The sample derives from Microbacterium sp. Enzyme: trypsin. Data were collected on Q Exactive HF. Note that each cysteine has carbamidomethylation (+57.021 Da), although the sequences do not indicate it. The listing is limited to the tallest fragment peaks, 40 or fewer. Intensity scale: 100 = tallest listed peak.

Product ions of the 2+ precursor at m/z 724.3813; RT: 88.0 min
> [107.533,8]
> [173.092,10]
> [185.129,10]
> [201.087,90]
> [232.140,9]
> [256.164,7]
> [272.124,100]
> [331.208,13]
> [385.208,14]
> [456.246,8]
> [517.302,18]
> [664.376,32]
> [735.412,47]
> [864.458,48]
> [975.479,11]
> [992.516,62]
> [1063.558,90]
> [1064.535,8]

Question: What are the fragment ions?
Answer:
y_2	232.140
y_3	331.208
y_6	664.376
y_7	735.412
y_8	864.458
y_9	992.516
y_10	1063.558
b_2	201.087
b_3	272.124
b_4	385.208
b_5	456.246
a_2	173.092
int(AL)	185.129
int(ALA)	256.164

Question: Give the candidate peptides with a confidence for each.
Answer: AEALAQEAFSVVGR 99%

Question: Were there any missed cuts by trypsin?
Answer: No missed cleavages.

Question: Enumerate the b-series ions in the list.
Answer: b2, b3, b4 and b5.